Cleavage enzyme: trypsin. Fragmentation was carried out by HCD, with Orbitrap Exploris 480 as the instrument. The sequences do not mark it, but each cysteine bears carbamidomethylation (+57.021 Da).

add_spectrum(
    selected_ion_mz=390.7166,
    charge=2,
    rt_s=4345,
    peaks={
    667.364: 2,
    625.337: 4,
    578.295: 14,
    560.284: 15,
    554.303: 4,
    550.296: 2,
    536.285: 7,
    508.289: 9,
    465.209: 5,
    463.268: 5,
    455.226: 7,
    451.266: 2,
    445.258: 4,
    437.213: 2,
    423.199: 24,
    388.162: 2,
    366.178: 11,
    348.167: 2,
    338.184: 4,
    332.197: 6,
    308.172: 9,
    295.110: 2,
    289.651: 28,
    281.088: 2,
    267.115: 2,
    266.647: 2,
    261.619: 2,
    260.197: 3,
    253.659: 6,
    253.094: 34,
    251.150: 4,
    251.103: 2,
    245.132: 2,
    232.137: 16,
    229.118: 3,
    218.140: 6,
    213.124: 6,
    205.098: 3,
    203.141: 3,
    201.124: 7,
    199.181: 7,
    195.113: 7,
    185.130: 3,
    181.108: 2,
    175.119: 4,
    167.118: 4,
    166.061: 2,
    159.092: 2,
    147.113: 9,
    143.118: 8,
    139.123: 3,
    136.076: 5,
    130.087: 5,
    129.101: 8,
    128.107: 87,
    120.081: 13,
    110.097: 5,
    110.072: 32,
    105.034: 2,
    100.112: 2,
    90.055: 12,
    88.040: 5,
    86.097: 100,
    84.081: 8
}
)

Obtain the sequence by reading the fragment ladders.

Converting the precursor at m/z 390.7166 (2+) to neutral mass gives 779.419 Da.

Beginning at water plus a proton (19.018), read the y ions from the C-terminus:
y1 90.055: +71.037 = A
y2 203.141: +113.086 = L/I
y4 455.226: +252.085 = perhaps D + H (order unknown)
y6 625.337: +170.111 = perhaps A + V, or G + L/I (order unknown)
Intact peptide (MH+) less the final y ion: 155.09 = L/I with the terminal +42.01

b fragments, read from the N-terminus, starting with one proton (1.007):
b(n) 213.124: +212.117 = a gap (residues unknown)
b(n) 463.268: +250.144 = perhaps H + L/I (order unknown)
b(n) 578.295: +115.027 = D
The last b ion falls 184.12 short of MH+ minus water, which corresponds to perhaps A + L/I (order unknown)

Across the two ladders, b 213.124 to the complement of y 625.337: 57.03 = G
Across the two ladders, b 213.124 to the complement of y 455.226: 113.08 = L/I
Across the two ladders, b 463.268 to the complement of y 455.226: 137.06 = H

Match: (ac)-LGIHDIA, calculated mass 779.418 Da. The steps do not tell L from I, so the letters chosen there are not shown by the ladders.

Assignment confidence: 0.85
Labelled peaks:
* 90.055 = y1
* 203.141 = y2
* 455.226 = y4
* 625.337 = y6
* 213.124 = b2
* 463.268 = b4
* 232.137 = b4 2+
* 578.295 = b5
* 289.651 = b5 2+
* 437.213 = y4-H2O
* 550.296 = y5-H2O
* 195.113 = b2-H2O
* 445.258 = b4-H2O
* 560.284 = b5-H2O
* 128.107 = a1
* 185.130 = a2
* 201.124 = int DI-CO
* 229.118 = int DI
* 251.150 = int IH
* 253.094 = int HD
* 308.172 = int GIH
* 366.178 = int IHD
* 423.199 = int GIHD
* 86.097 = immonium L/I
* 88.040 = immonium D
* 110.072 = immonium H